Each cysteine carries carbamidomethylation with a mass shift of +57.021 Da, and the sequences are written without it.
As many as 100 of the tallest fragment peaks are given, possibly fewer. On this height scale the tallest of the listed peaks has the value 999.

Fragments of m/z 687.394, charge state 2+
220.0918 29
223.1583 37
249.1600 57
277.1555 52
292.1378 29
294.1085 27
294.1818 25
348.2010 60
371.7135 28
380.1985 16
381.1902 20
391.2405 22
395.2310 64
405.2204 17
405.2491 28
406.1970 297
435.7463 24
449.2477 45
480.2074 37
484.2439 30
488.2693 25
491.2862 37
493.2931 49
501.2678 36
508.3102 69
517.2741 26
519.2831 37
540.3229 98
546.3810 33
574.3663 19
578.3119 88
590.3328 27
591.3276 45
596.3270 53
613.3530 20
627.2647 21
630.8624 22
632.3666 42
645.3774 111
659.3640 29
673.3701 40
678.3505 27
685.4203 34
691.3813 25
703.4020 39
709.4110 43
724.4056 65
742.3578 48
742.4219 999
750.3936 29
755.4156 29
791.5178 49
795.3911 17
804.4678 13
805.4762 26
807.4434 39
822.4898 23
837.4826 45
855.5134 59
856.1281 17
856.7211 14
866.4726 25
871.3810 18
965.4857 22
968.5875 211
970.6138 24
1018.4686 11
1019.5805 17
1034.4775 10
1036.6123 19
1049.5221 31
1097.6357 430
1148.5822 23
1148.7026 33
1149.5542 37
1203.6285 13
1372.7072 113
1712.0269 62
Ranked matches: {"IYELLPHITFK": "99%"}
Molecular formula: C68H104N14O16
Calculated monoisotopic mass: 1372.7755 Da
Explained intensity: 62%
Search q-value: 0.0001
Source protein: Eukaryotic translation initiation factor 4E type 3 (EIF4E3, Q8N5X7)
Location: 194-204
Species: Homo sapiens
Residues the ladder does not order: F10-K11
Annotated peaks: y_6 742.4219; y_9 1097.6357; b_3 406.1970; y_8 968.5875; y_5 645.3774; y_9-H2O++ 540.3229; y_4 508.3102; y_6-H2O 724.4056; y_3 395.2310; internal LPH 348.2010; y_7 855.5134; a_2 249.1600; b_2 277.1555; y_7-H2O 837.4826; b_5 632.3666; y_4-NH3 491.2862; b_4 519.2831; b_4-H2O 501.2678; y_6++ 371.7135; y_2 294.1818; b_7 866.4726; y_10++ 630.8624

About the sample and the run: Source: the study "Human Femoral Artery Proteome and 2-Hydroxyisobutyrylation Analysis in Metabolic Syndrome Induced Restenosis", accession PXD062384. Source organism: Homo sapiens. The sample was digested using trypsin. MS instrument: timsTOF Pro. Where isotope peaks gave a fragment's charge, it was converted to its singly charged m/z.